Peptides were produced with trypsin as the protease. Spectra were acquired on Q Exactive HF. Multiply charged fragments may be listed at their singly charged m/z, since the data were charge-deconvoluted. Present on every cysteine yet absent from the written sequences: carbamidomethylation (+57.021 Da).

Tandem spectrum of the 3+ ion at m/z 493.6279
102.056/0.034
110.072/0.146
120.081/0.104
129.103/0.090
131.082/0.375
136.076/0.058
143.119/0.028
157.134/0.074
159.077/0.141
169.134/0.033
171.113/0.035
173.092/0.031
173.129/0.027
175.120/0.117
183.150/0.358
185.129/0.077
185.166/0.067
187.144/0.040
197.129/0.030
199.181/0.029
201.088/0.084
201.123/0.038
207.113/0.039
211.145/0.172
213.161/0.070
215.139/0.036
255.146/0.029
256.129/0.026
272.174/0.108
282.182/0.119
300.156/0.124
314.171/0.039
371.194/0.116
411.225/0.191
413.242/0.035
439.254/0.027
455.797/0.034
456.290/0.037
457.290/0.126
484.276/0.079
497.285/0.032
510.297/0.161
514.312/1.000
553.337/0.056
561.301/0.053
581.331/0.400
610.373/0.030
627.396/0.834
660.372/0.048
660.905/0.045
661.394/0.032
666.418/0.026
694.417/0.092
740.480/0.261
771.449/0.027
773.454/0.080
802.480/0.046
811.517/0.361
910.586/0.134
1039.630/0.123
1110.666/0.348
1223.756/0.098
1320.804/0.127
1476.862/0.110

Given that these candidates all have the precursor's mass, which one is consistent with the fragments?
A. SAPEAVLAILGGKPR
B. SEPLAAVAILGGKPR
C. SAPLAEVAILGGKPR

(C)

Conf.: very high
Ions assigned:
102.056 Imm-E
131.082 a2
143.119 VA-CO internal
157.134 LA-CO internal
159.077 b2
171.113 VA internal
173.092 AE-CO internal
175.120 y1
183.150 PL-CO internal
185.129 LA internal
201.088 AE internal
211.145 PL internal
255.146 y2-NH3
256.129 b3
272.174 y2
282.182 APL internal
300.156 AEV internal
314.171 LAE internal
371.194 AEVA internal
411.225 PLAE internal
413.242 LAEV internal
455.797 y9^2
457.290 y4
497.285 y5-NH3
510.297 PLAEV internal
514.312 y5
581.331 PLAEVA internal
610.373 y6-NH3
627.396 y6
660.905 y13^2
740.480 y7
811.517 y8
910.586 y9
1039.630 y10
1110.666 y11
1223.756 y12
1320.804 y13